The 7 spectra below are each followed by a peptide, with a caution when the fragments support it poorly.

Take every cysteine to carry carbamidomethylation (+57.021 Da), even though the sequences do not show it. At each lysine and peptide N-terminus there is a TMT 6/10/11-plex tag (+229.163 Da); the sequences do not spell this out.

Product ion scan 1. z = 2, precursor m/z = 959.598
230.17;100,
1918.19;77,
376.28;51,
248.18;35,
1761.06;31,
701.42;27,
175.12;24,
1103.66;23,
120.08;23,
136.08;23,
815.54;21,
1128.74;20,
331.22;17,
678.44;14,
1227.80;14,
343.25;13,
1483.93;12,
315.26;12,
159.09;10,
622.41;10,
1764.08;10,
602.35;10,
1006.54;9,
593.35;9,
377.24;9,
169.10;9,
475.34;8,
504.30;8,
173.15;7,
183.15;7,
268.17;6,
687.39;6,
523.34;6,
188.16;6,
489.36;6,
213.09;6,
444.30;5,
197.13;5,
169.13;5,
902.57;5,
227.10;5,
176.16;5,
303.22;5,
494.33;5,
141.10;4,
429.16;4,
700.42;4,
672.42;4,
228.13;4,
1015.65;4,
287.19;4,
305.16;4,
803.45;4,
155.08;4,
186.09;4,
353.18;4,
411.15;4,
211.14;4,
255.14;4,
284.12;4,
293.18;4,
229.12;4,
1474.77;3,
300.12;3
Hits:
  LKDSLLVQQLFR, very strong
Modifications: only the fixed ones | Elemental formula: C83[13C]8H154N20[15N]2O22 | Theoretical neutral mass: 1917.1817 Da | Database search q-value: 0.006 | Measured neutral mass: 1917.181 Da
Fragment matches: 120.08: Imm-F | 175.12: y1 | 230.17: intact tag | 305.16: y2-NH3 | 315.26: a1 | 343.25: b1 | 678.44: b8++ | 815.54: b3 | 902.57: b4 | 1015.65: b5 | 1103.66: y9 | 1128.74: b6 | 1227.80: b7 | 1483.93: b9 | 1918.19: parent

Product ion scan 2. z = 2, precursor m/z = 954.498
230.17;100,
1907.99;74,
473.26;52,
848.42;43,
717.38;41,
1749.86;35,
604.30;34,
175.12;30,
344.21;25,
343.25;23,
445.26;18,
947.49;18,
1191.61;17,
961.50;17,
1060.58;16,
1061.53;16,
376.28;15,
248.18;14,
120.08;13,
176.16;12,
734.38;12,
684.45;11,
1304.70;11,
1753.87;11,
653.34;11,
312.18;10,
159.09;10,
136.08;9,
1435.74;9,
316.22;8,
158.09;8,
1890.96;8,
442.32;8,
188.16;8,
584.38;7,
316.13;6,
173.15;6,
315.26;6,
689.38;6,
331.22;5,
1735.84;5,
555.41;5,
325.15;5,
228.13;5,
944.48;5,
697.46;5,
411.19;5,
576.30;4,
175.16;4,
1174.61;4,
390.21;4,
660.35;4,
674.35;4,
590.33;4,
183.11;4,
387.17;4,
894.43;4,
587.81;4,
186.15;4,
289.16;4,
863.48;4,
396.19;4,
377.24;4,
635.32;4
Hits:
  NEMLMVNIGSLSTGGR, very strong
Modifications: only the fixed ones | Elemental formula: C76[13C]4H139N22[15N]O26S2 | Theoretical neutral mass: 1906.9808 Da | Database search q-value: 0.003 | Measured neutral mass: 1906.981 Da
Fragment matches: 158.09: y1-NH3 | 175.12: y1 | 228.13: internal NI | 230.17: intact tag | 289.16: y3 | 316.22: a1 | 344.21: b1 | 390.21: y4 | 445.26: a2 | 473.26: b2 | 576.30: a3 | 590.33: y6 | 604.30: b3 | 689.38: a4 | 717.38: b4 | 734.38: y8 | 848.42: b5 | 944.48: y10-NH3 | 947.49: b6 | 961.50: y10 | 1060.58: y11 | 1061.53: b7 | 1174.61: b8 | 1191.61: y12 | 1304.70: y13 | 1435.74: y14 | 1907.99: parent

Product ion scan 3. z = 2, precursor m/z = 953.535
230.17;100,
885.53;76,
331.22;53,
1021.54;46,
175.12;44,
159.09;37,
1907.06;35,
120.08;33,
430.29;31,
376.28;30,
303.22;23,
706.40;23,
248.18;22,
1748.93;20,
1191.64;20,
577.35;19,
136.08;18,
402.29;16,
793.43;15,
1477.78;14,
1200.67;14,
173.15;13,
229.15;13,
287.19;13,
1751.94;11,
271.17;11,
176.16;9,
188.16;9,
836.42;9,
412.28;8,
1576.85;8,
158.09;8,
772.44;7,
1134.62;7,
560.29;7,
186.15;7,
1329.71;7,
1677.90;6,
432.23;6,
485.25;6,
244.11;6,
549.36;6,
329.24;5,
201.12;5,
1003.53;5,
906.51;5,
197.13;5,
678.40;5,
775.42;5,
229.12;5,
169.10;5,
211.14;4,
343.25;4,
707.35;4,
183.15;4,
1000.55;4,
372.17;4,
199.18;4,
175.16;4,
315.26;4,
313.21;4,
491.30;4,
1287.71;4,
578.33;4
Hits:
  TVFESLDIGWQLLR, very strong
Modifications: only the fixed ones | Elemental formula: C86[13C]4H141N20[15N]O24 | Theoretical neutral mass: 1905.0563 Da | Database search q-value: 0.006 | Measured neutral mass: 1905.055 Da
Fragment matches: 120.08: Imm-F | 158.09: y1-NH3 | 159.09: Imm-W | 175.12: y1 | 201.12: internal SL | 229.12: internal LD | 230.17: intact tag | 244.11: internal GW | 271.17: y2-NH3 | 303.22: a1 | 331.22: b1 | 372.17: internal GWQ | 402.29: a2 | 412.28: b2-H2O | 430.29: b2 | 485.25: internal IGWQ | 549.36: a3 | 577.35: b3 | 678.40: a4 | 706.40: b4 | 772.44: y6 | 775.42: b5-H2O | 793.43: b5 | 885.53: y7 | 906.51: b6 | 1000.55: y8 | 1003.53: b7-H2O | 1021.54: b7 | 1134.62: b8 | 1191.64: b9 | 1200.67: y10 | 1329.71: y11

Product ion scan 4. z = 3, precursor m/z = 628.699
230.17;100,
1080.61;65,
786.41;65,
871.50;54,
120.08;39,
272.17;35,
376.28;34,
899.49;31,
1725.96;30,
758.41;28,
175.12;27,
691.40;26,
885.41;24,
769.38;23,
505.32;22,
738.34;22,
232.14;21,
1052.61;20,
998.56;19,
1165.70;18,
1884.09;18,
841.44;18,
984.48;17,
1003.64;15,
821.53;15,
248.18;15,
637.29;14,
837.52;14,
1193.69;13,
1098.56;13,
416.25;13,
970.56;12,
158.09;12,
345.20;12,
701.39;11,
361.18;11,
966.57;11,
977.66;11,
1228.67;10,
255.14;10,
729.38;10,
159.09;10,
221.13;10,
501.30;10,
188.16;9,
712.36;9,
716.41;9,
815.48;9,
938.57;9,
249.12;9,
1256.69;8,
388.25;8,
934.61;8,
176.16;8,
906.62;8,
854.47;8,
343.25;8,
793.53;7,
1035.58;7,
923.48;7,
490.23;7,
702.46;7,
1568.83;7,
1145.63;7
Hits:
  DKYTNIWEK, very strong
Modifications: only the fixed ones | Elemental formula: C79[13C]12H141N16[15N]3O23 | Theoretical neutral mass: 1883.0761 Da | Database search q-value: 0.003 | Measured neutral mass: 1883.075 Da
Fragment matches: 159.09: Imm-W | 230.17: intact tag | 345.20: b1 | 376.28: y1 | 505.32: y2 | 691.40: y3 | 702.46: b2 | 837.52: a3 | 938.57: a4 | 966.57: b4 | 1052.61: a5 | 1080.61: b5 | 1165.70: a6 | 1193.69: b6 | 1884.09: parent

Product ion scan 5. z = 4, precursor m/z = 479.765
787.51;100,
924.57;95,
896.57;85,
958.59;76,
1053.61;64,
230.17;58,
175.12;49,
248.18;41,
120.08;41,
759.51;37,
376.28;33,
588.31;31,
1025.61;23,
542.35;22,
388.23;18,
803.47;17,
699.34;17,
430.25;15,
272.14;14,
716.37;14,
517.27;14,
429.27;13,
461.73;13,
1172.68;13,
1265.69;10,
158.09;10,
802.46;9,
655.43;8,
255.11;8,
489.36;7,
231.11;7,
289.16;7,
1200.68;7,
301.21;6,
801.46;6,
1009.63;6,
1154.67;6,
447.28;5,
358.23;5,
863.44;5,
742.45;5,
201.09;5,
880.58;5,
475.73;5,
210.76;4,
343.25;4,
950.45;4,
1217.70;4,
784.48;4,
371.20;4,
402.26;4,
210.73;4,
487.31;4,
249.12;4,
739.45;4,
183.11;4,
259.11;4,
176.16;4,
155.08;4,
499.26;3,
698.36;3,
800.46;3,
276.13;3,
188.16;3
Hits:
  AEKHEFQAEVNR, very strong
Modifications: only the fixed ones | Elemental formula: C78[13C]8H136N22[15N]2O25 | Theoretical neutral mass: 1915.0318 Da | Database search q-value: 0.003 | Measured neutral mass: 1915.031 Da
Fragment matches: 120.08: Imm-F | 158.09: y1-NH3 | 175.12: y1 | 201.09: internal AE | 230.17: intact tag | 272.14: y2-NH3 | 276.13: internal FQ | 289.16: y2 | 301.21: b1 | 371.20: y3-NH3 | 388.23: y3 | 402.26: a2 | 430.25: b2 | 487.31: internal EK | 499.26: y4-H2O | 517.27: y4 | 588.31: y5 | 698.36: y6-H2O | 699.34: y6-NH3 | 716.37: y6 | 759.51: a3 | 787.51: b3 | 863.44: y7 | 896.57: a4 | 924.57: b4 | 1025.61: a5 | 1053.61: b5 | 1172.68: a6 | 1200.68: b6

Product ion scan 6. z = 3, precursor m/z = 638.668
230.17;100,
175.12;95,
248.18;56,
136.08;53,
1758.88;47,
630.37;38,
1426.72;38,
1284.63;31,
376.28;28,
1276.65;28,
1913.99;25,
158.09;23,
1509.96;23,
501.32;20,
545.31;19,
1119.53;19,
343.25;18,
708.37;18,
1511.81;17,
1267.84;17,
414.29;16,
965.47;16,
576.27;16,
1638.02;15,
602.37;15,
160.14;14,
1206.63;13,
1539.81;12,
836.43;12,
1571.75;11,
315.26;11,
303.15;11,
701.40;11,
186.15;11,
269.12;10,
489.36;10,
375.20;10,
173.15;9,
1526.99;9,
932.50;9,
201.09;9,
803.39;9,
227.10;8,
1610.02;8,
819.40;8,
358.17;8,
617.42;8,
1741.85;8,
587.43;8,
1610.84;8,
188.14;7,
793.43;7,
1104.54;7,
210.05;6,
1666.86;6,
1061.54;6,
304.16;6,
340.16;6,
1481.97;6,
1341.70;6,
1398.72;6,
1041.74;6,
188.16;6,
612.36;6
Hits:
  IASEYREQYGIAER, very strong
Modifications: only the fixed ones | Elemental formula: C81[13C]4H133N22[15N]O27 | Theoretical neutral mass: 1912.9846 Da | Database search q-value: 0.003 | Measured neutral mass: 1912.982 Da
Fragment matches: 136.08: Imm-Y | 158.09: y1-NH3 | 175.12: y1 | 201.09: internal AE | 230.17: intact tag | 304.16: y2 | 315.26: a1 | 343.25: b1 | 358.17: y3-NH3 | 375.20: y3 | 414.29: b2 | 501.32: b3 | 545.31: y5 | 602.37: a4 | 612.36: b4-H2O | 630.37: b4 | 708.37: y6 | 793.43: b5 | 819.40: y7-NH3 | 836.43: y7 | 932.50: b6-NH3 | 965.47: y8 | 1061.54: b7-NH3 | 1104.54: y9-NH3 | 1206.63: b8 | 1284.63: y10 | 1398.72: a10 | 1426.72: b10 | 1511.81: a11 | 1539.81: b11 | 1571.75: y13 | 1610.84: b12 | 1913.99: parent

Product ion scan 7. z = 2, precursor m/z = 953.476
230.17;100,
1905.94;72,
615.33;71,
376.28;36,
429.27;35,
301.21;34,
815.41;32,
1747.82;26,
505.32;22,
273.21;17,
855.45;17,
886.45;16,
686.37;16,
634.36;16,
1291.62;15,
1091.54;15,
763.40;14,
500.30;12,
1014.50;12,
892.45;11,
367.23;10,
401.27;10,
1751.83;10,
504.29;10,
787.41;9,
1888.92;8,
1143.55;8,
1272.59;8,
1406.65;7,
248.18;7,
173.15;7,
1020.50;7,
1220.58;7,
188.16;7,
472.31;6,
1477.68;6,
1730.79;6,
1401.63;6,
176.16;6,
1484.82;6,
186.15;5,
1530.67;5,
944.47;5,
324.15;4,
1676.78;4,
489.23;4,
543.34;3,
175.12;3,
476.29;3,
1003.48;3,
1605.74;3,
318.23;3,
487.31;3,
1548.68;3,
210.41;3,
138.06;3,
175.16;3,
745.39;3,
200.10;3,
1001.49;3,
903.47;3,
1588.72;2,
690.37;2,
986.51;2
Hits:
  AAGQEEDNEIDEK, weak
Measured neutral mass: 1904.937 Da
Fragment matches: 230.17: intact tag | 273.21: a1 | 301.21: b1 | 376.28: y1 | 401.27: a3 | 429.27: b3 | 487.31: y2-H2O | 505.32: y2 | 686.37: b5 | 787.41: a6 | 815.41: b6 | 944.47: parent-H2O++ | 1091.54: y7 | 1220.58: y8 | 1401.63: b11 | 1477.68: y10 | 1530.67: b12 | 1588.72: y12-NH3 | 1605.74: y12 | 1905.94: parent

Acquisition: The study compares the proteome response to acute heat shock in three amphipod species, two cold-adapted endemics and one widespread Holarctic species. Animals acclimated at 6 °C were exposed to 24.6 °C or kept at 6 °C for 24 h, with additional pre-exposure controls and a pooled reference, multiplexed by TMT 10-plex labelling. The sample: organism: Eulimnogammarus verrucosus; material: whole body; mixed conditions: heat shock (24.6 °C, 24 h), control 6 °C before and after exposition, pooled reference. enzyme=trypsin. The measurements were made on Q Exactive. Fragment m/z values are singly charged equivalents where a charge could be assigned, and as recorded otherwise.